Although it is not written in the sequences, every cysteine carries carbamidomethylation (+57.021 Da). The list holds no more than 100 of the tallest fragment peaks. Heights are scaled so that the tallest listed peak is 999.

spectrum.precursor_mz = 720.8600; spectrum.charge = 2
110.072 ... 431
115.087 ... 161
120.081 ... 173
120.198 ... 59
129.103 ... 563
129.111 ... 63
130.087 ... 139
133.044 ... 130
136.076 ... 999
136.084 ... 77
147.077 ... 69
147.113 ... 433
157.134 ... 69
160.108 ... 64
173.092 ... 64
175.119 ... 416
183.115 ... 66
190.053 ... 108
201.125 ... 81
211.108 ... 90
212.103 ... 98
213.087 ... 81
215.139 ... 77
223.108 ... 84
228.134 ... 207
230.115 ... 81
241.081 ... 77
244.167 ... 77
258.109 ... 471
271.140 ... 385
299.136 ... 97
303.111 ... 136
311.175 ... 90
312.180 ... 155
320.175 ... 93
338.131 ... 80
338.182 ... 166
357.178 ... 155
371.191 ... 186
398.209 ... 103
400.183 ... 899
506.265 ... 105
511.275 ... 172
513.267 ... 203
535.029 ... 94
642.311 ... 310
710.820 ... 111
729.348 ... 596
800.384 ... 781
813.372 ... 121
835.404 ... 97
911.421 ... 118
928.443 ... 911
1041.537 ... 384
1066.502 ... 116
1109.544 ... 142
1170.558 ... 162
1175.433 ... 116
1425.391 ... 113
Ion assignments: 175.12 (y1 +R) | 312.18 (y2 +H) | 511.28 (y4 +AQ) | 642.31 (y5 +M) | 729.35 (y6 +S) | 800.38 (y7 +A) | 928.44 (y8 +Q) | 1041.54 (y9 +L) | 271.14 (b2 +[Carbamyl]-VQ) | 400.18 (b3 +E) | 513.27 (b4 +L) | 911.42 (y8-NH3) | 115.09 (a1) | 230.12 (QE-CO internal) | 258.11 (QE internal) | 371.19 (QEL internal) | 110.07 (imm(H))
First choice: [Carbamyl]-VQELQASMAQHR
Confidence in the match: good
Mods: carbamylation on the N-terminus
Theoretical neutral mass: 1439.6939 Da
Bond coverage: 9 of 11
Protein: Pleckstrin homology-like domain family B member 3 (PHLDB3, Q6NSJ2)
Species: Homo sapiens
Neutral mass: 1439.705 Da
Order not shown by the fragments: V1-Q2, A9-Q10

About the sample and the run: The sample originates from Homo sapiens. HEK293T cell lysate digested and fractionated offline into 12 fractions; each fraction analysed by LC-MS/MS on a Q Exactive in duplicate (A/B). Conditions of this sample: strain: HEK293T; material: cells; method: Q Exactive, data-dependent MS/MS. Proteolytic enzyme: trypsin. Fragment ions were generated by HCD.